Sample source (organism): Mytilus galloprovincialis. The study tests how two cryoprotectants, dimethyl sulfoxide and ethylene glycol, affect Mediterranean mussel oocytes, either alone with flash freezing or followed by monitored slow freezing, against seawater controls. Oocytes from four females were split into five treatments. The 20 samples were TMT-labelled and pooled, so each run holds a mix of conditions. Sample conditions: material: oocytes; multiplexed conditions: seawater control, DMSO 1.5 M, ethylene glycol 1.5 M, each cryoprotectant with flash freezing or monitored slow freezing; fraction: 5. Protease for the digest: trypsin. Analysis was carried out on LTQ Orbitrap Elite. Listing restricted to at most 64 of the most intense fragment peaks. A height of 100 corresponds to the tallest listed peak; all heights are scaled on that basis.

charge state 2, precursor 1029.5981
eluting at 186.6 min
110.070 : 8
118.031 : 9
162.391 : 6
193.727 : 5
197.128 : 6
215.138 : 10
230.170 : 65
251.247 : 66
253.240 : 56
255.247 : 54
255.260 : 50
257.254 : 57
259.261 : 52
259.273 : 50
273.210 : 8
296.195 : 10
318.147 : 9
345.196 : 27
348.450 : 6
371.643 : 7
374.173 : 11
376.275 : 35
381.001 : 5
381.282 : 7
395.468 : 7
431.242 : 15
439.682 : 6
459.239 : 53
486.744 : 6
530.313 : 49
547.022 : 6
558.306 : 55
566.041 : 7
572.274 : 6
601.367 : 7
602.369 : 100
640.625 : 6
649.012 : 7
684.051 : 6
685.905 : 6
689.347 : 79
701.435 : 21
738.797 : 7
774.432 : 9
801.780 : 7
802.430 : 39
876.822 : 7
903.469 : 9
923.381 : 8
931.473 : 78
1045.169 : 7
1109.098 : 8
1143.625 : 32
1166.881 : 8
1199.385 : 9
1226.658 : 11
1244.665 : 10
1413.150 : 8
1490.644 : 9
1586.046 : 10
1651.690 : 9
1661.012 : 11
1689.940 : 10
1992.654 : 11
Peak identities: y1 at 376.275, y3 at 602.369, y4 at 701.435, b1 at 345.196, b2 at 459.239, b3 at 558.306, b4 at 689.347, b5 at 802.430, b6 at 931.473, b8 at 1143.625, b9 at 1244.665, b9-H2O at 1226.658, a2 at 431.242, a3 at 530.313, a5 at 774.432, int(VP) at 197.128, int(LT) at 215.138, int(MIE) at 374.173, intact tag at 230.170
Sequence: [TMT6plex]-DNVMIEVLTIVPEK[TMT6plex], probability 99%
Modifications: a TMT 6/10/11-plex tag on the N-terminus and a TMT 6/10/11-plex tag on K14 | Chemical formula: C87[13C]8H162N18[15N]2O27S | Monoisotopic mass: 2057.1848 Da | Precursor mass error: -1.5 ppm | Explained intensity: 51% | Bonds covered: 11 of 13 | Protein match: Renin receptor (MGAL_10B073795, A0A8B6FZA8) | Position in protein: 11-24 | Taxon: Mytilus galloprovincialis | Neutral mass: 2057.182 Da